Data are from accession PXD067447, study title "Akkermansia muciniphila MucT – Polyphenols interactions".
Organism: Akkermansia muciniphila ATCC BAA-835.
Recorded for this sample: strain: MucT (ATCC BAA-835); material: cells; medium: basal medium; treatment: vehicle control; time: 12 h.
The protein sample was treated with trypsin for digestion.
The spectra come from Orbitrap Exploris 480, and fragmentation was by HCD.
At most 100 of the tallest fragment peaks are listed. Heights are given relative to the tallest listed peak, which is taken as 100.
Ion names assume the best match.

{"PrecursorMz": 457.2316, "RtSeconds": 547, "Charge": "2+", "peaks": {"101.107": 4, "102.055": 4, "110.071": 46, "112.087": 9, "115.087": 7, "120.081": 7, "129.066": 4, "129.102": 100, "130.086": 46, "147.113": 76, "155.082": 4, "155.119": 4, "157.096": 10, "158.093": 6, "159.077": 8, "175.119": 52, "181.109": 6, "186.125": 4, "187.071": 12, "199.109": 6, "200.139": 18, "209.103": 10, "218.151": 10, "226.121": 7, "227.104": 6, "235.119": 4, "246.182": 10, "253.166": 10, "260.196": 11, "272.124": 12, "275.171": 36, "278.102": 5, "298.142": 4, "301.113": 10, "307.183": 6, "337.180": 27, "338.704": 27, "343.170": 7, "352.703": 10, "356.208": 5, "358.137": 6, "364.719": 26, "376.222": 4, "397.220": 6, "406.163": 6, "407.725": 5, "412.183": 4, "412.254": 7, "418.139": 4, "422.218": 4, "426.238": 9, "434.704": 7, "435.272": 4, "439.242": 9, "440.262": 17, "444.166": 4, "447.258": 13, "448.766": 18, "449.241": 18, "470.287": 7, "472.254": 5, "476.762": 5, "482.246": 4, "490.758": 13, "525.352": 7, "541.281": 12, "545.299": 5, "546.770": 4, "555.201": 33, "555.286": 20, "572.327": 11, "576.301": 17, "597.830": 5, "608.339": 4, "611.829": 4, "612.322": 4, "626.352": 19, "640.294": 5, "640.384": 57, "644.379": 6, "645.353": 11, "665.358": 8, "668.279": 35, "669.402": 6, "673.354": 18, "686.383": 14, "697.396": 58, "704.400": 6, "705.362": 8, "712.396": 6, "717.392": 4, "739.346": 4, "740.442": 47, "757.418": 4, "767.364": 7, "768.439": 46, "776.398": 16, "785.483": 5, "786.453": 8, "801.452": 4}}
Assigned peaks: 147.11 -> y(1) +K, 246.18 -> y(2) +V, 705.36 -> y(6), 776.40 -> y(7) +A, 209.10 -> b(2) +HA, 555.20 -> b(5) +DCQ, 278.10 -> b(5)^2+, 668.28 -> b(6) +I, 767.36 -> b(7) +V, 129.10 -> y(1)-H2O, 130.09 -> y(1)-NH3, 181.11 -> a(2), 418.14 -> ADCQ internal, 101.11 -> imm K, 110.07 -> imm H
Putative IDs:
1) HADCQIVK | very strong, 98%
Molecular formula: C38H64N12O12S
Calculated mass: 912.4487 Da
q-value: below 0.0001
Protein match: Large ribosomal subunit protein bL36 (rpmJ, B2ULH4)
Protein positions: 104-111
Measured neutral mass: 912.449 Da
Residues the ladder does not order: D3-Q5
Looks chimeric with: LRAAIDGAK, charge 2, m/z 457.78; its peaks: 218.15 -> y(2), 275.17 -> y(3), 525.35 -> b(5), 697.40 -> b(7), 768.44 -> b(8)